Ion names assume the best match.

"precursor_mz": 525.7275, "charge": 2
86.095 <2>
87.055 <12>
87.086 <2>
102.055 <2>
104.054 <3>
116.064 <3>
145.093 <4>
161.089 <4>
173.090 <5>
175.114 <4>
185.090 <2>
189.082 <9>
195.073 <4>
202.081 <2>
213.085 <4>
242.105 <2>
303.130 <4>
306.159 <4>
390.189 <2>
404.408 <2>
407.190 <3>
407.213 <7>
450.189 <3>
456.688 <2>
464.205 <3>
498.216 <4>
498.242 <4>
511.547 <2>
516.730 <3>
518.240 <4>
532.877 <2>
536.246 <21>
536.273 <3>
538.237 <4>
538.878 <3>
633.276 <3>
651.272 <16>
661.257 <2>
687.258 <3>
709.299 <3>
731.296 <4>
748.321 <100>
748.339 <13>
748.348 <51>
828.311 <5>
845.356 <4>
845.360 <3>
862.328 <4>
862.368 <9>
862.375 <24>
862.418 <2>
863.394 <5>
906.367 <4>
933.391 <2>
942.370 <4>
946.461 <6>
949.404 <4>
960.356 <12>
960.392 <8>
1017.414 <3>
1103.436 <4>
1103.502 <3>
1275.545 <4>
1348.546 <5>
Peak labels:
306.159: y2 +MR
407.213: y3 +T
536.246: y4 +E
651.272: y5 +D
748.321: y6 +P
862.375: y7 +N
949.404: y8 +S
303.130: b3 +TSN
518.240: y4-H2O
633.276: y5-H2O
731.296: y6-NH3
845.356: y7-NH3
516.730: prec-H2O^2+
202.081: int. SN
213.085: int. PD
87.055: Imm-N
102.055: Imm-E
104.054: Imm-M
Proposed peptides:
  TSNPDETMR (firm, 99%)
Modified residues: none; Formula: C40H67N13O18S; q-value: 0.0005; Measured neutral mass: 1049.440 Da; Order not fixed by the main ion series: M8-R9

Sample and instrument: Sample conditions: organism: Helicobacter pylori. Proteins were subjected to digestion with trypsin.